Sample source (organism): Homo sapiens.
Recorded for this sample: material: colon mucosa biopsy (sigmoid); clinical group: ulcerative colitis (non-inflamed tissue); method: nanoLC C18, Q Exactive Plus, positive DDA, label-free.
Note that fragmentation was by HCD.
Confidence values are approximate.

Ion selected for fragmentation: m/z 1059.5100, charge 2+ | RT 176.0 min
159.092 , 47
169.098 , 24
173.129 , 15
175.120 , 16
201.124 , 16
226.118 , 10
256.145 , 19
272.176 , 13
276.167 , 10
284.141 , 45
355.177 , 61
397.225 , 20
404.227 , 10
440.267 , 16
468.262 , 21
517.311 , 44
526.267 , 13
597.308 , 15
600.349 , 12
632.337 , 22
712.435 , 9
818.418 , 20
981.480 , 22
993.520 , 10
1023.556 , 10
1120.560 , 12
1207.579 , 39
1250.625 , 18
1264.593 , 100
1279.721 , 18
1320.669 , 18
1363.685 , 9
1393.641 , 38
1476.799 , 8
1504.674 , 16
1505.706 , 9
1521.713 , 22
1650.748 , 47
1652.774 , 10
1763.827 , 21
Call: APWIEQEGPEYWDLQTR
Estimated confidence: 0.90
PTMs: none; Calculated monoisotopic mass: 2116.9854 Da; Explained intensity: 78%; Bonds covered: 14 of 16; Order not fixed by the main ion series: A1-P2, P9-E10
What each peak is: 159.092 is immonium W, 169.098 is b(2), 175.120 is y(1), 256.145 is internal PW-CO, 276.167 is y(2), 284.141 is internal PW, 355.177 is b(3), 397.225 is internal PWI, 404.227 is y(3), 440.267 is a(4), 468.262 is b(4), 517.311 is y(4), 526.267 is internal PWIE, 597.308 is b(5), 632.337 is y(5), 818.418 is y(6), 981.480 is y(7), 1207.579 is y(9), 1264.593 is y(10), 1393.641 is y(11), 1504.674 is y(12)-NH3, 1521.713 is y(12), 1650.748 is y(13), 1763.827 is y(14)